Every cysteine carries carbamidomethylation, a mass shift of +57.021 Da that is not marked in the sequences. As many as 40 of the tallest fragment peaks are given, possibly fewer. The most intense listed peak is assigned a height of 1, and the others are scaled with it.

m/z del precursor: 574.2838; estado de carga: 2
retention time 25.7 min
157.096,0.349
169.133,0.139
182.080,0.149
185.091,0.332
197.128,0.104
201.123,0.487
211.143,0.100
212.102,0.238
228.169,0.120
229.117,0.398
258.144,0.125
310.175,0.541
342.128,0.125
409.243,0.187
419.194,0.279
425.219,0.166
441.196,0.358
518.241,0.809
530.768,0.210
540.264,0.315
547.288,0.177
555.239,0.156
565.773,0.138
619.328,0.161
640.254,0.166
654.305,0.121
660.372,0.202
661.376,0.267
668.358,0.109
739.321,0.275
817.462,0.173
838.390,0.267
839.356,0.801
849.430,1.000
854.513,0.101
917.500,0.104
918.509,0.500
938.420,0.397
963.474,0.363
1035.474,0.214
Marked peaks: y1 +Y at 182.080 | y2 +K at 310.175 | y3 +V at 409.243 | y7 at 849.430 | y7^2 at 425.219 | y8 +N at 963.474 | y9^2 +P at 530.768 | b2 +SP at 185.091 | b6 at 640.254 | b7 +V at 739.321 | b8 +V at 838.390 | a2 at 157.096 | precursor-17^2 at 565.773 | int PDE at 342.128 | int PDEV at 441.196 | int PDEVV at 540.264 | int PDEVVK at 668.358
Proposed peptide: SPNPDEVVKY, probability 99%
Precursor error: -2.3 ppm
Intensity explained: 45%
Bond coverage: 7 of 9
Source protein: UTP--glucose-1-phosphate uridylyltransferase (UGP1, P32861)
Position in protein: 79-88
Precursor neutral mass: 1146.553 Da

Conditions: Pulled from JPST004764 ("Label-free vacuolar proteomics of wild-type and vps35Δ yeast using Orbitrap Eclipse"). Source organism: Saccharomyces cerevisiae. Recorded for this sample: strain: BY4741; material: isolated vacuoles; genotype: wild type; time: stationary phase. Proteolysis was carried out with trypsin. MS/MS on Orbitrap Eclipse, fragmentation by HCD.